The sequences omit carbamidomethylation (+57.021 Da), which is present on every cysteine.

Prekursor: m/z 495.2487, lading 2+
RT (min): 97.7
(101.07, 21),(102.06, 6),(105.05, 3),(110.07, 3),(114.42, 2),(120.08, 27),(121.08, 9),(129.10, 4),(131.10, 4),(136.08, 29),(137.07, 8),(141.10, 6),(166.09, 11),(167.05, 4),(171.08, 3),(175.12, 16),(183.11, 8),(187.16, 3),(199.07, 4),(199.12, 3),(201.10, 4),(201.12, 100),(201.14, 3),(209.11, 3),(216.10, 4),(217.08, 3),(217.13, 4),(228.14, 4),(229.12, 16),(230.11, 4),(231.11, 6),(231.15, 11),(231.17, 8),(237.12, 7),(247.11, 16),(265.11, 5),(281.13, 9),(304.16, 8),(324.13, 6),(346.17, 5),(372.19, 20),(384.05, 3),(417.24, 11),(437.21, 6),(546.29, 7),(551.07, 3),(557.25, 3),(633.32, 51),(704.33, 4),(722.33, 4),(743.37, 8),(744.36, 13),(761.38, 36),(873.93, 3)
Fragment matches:
175.12: y1
304.16: y2
417.24: y3
546.29: y4
633.32: y5
761.38: y6
229.12: b2
743.37: y6-H2O
372.19: y6-H2O^2+
201.12: a2
199.07: SE-H2O internal
216.10: QS internal
217.08: SE internal
101.07: immonium Q
102.06: immonium E
Call: DLQSELER
How sure: 0.99
Modified residues: none
Precursor mass error: +0.3 ppm
Intensity explained: 54%
Backbone bonds with an ion: 6 of 7
Protein match: Predicted protein (LOC112287758, A9TUZ9)
Protein's organism: Physcomitrium patens
Residues the ladder does not order: D1-L2

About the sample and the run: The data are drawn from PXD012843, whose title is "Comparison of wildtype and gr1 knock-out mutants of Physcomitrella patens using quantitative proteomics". The material is from Physcomitrium patens. Proteins were subjected to digestion with trypsin. Instrument: Q Exactive; fragmentation: HCD.